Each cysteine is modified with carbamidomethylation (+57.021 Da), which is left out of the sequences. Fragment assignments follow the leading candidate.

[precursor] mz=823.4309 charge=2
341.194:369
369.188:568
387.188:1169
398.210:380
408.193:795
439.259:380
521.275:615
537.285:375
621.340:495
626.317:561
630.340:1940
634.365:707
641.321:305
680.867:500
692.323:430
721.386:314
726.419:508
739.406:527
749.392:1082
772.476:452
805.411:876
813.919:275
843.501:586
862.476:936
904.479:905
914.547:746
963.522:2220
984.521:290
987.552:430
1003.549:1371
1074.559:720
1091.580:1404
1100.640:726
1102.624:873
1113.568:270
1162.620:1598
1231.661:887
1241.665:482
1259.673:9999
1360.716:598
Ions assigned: y3 (408.193) | y4 (521.275) | y5 (634.365) | y6 (749.392) | y7 (862.476) | y8 (963.522) | y9 (1091.580) | y10 (1162.620) | y11 (1259.673) | y11^2 (630.340) | y12 (1360.716) | y12^2 (680.867) | b4 (387.188) | y9-NH3 (1074.559) | y9-H2O^2 (537.285) | y11-H2O (1241.665) | y11-H2O^2 (621.340) | int(PAQTLD) (626.317)
Proposed peptide: GDLTPAQTLDLLCTK [99%]
Mods: only the fixed ones | Formula: C70H120N18O25S | Monoisotopic mass: 1644.8393 Da | Precursor mass error: +4.8 ppm | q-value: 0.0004

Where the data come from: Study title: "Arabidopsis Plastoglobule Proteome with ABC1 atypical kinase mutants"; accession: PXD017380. The sample was taken from Arabidopsis thaliana. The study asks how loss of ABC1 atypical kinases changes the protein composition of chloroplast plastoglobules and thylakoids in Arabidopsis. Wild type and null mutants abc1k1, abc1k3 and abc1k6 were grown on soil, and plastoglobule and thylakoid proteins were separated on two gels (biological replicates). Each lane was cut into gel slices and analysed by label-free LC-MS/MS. Conditions of this sample: strain: Col-0; time: 2.5 weeks growth; medium: soil, 16 hour photoperiod. Digestion of the proteins employed trypsin. Measurements were performed with Q Exactive as the instrument.